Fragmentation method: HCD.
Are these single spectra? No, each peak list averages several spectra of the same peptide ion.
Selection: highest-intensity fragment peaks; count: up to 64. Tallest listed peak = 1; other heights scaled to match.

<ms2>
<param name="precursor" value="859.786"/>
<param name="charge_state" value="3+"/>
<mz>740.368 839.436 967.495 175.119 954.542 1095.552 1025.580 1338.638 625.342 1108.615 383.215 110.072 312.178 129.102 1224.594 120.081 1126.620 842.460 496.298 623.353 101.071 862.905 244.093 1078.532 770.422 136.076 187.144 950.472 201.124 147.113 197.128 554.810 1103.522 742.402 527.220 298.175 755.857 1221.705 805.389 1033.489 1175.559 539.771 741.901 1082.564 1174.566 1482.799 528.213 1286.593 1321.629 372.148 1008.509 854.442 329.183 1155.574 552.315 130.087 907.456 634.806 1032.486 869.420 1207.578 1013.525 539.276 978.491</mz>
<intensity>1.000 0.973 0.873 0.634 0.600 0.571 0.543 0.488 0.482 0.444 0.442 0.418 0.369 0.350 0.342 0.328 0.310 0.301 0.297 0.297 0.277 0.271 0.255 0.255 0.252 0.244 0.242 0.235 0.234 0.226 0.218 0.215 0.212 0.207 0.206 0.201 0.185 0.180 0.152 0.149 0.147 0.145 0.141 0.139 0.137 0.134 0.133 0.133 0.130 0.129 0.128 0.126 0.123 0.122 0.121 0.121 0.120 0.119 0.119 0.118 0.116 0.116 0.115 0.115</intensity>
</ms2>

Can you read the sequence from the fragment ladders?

Since the precursor at m/z 859.786 has charge 3+, its neutral mass is 2576.336 Da.

Series: y; read from: C-terminus; start: water plus a proton (19.018):
y1 175.119: +156.101 = R
y2 312.178: +137.059 = H
y3 383.215: +71.037 = A
y4 496.298: +113.083 = L/I
y5 625.342: +129.044 = E
y6 740.368: +115.026 = D
y7 839.436: +99.068 = V
y8 967.495: +128.059 = Q
y9 1095.552: +128.057 = Q
y10 1224.594: +129.042 = E
y11 1338.638: +114.044 = N
What remains between the final y ion and the whole peptide (MH+)? 1238.71 = a gap that this step does not resolve

b ladder, starting at 1.007 for a proton, read from the N-terminus:
b? 552.315: +551.308 = a gap that this step does not resolve
b? 623.353: +71.038 = A
b? 770.422: +147.069 = F
b? 954.542: +184.120 = a gap consistent with A + L/I
b? 1025.580: +71.038 = A
b? 1126.620: +101.040 = T
b? 1482.799: +356.179 = a gap that this step does not resolve

b 1126.620 plus y 1338.638 differs from the neutral mass plus two protons by 113.09 = L/I

Combined: [gap 551.308]AF[gap 184.120]ATLNEQQVDELAHR. These steps give only the mass of each gap. Each L may be isoleucine.

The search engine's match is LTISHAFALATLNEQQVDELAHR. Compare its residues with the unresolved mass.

LTISH accounts for the 551.308 gap (calc. 551.307).
AL accounts for the 184.120 gap (calc. 184.121).
Whole peptide: calculated 2576.335 Da, measured 2576.336.

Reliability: 0.99
Interpreted peaks:
ion	m/z
Imm-Q	101.071
Imm-H	110.072
Imm-F	120.081
y1	175.119
a2	187.144
b2-H2O	197.128
int IS	201.124
int NE	244.093
y2	312.178
int TLN	329.183
int NEQ	372.148
y3	383.215
y4	496.298
y9-H2O(2+)	539.276
y9-NH3(2+)	539.771
b5	552.315
b11-H2O(2+)	554.810
b6	623.353
y5	625.342
y6	740.368
b14(2+)	741.901
b14(2+) M+1	742.402
b7	770.422
y7	839.436
y8-NH3	950.472
b9	954.542
y8	967.495
y18(2+)	1013.525
b10	1025.580
y9-NH3	1078.532
y9	1095.552
b11-H2O	1108.615
b11	1126.620
y10-NH3	1207.578
b12-H2O	1221.705
y10	1224.594
y11	1338.638
b14	1482.799